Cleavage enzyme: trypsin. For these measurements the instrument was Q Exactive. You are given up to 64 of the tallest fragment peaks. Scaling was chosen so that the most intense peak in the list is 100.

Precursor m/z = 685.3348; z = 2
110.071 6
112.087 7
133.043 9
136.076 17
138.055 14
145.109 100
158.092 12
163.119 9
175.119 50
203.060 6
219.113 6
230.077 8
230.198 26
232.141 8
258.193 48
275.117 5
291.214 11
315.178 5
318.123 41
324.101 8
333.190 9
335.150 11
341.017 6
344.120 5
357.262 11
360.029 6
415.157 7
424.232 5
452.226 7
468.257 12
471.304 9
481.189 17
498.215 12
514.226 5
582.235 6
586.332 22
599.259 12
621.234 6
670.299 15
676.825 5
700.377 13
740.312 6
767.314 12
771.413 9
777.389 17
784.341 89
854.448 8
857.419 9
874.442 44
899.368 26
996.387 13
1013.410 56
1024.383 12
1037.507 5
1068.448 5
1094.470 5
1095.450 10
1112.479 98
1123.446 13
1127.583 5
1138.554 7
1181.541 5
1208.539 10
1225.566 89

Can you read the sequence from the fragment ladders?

Charge 2+ and m/z 685.3348 put the neutral mass of the precursor at 1368.655 Da.

y series | from C-terminus | start H2O + H+ (19.018):
y1 175.119: +156.101 = R
y2 335.150: +160.031 = C(+57.02)
y3 498.215: +163.065 = Y
y4 599.259: +101.044 = T
y5 670.299: +71.040 = A
y6 784.341: +114.042 = N
y7 899.368: +115.027 = D
y8 1013.410: +114.042 = N
y9 1112.479: +99.069 = V
Interval from the last y ion to the full peptide (MH+): 257.18 = L/I with the terminal +144.10

b ladder (N-terminus first), start = proton (1.007):
b1 258.193: +257.186 = L/I with the terminal +144.10
b2 357.262: +99.069 = V
b3 471.304: +114.042 = N
b4 586.332: +115.028 = D
b5 700.377: +114.045 = N
b6 771.413: +71.036 = A

The peptide (itraq4)-IVNDNATYC(cam)R is the match, with a theoretical mass of 1368.658 Da. Caveat: nothing in these steps tells L from I.

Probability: 99%
Explained peaks: 175.119 = y1, 335.150 = y2, 498.215 = y3, 599.259 = y4, 670.299 = y5, 784.341 = y6, 899.368 = y7, 1013.410 = y8, 1112.479 = y9, 258.193 = b1, 357.262 = b2, 471.304 = b3, 586.332 = b4, 700.377 = b5, 771.413 = b6, 158.092 = y1-NH3, 318.123 = y2-NH3, 481.189 = y3-NH3, 582.235 = y4-NH3, 767.314 = y6-NH3, 996.387 = y8-NH3, 1094.470 = y9-H2O, 1095.450 = y9-NH3, 854.448 = b7-H2O, 230.198 = a1, 676.825 = p-NH3++, 230.077 = int ND, 324.101 = int YC(cam), 344.120 = int NDN, 415.157 = int NDNA, 112.087 = R-NH3 immonium, 133.043 = C(cam) immonium, 136.076 = Y immonium, 145.109 = cleaved tag